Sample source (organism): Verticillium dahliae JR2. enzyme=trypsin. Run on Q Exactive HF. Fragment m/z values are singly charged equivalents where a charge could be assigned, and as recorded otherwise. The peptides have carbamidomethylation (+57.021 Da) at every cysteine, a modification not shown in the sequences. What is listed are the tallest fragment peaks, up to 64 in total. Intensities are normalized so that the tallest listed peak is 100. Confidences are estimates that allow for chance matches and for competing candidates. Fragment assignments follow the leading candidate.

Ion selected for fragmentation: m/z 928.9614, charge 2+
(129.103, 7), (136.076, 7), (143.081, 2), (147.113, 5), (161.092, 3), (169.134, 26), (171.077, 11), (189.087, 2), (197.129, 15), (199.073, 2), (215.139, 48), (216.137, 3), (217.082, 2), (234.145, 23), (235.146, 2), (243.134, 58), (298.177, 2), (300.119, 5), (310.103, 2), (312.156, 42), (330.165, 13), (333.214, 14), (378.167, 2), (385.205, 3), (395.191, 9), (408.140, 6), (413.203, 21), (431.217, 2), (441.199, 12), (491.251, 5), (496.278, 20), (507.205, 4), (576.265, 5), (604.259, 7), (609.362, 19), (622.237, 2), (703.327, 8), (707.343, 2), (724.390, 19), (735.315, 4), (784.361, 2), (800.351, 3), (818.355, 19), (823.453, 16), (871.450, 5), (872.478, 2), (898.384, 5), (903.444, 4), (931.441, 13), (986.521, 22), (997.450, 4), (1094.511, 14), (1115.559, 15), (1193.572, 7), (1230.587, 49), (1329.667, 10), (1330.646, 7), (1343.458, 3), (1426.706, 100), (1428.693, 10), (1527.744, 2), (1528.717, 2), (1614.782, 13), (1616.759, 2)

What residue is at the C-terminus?
K = lysine.

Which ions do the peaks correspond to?
y1 147.113
y2 234.145
y3 333.214
y4 496.278
y5 609.362
y6 724.390
y7 823.453
y8 986.521
y9 1115.559
y10 1230.587
y11 1329.667
y12 1426.706
y13 1527.744
y14 1614.782
b2 243.134
b3 330.165
b4 431.217
y1-18 129.103
y2-18 216.137
b3-18 312.156
b4-18 413.203
a2 215.139
int. ST-28 161.092
int. PV-28 169.134
int. ST-18 171.077
int. ST 189.087
int. PV 197.129
int. ES-18 199.073
int. ES 217.082
int. TPV 298.177
int. YVD 378.167
int. DEY 408.140
int. PVDE 441.199
int. YVDL 491.251
int. VDEY 507.205
int. PVDEY 604.259
int. PVDEYV 703.327
imm Y 136.076
y2 iso1 235.146

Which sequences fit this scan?
LESTPVDEYVDLYVSK (99%)

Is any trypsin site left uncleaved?
It has none.

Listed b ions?
b2, b3 and b4.

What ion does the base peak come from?
The peak at m/z 1426.706 is y12: the last 12 residues (PVDEYVDLYVSK), charge 1+.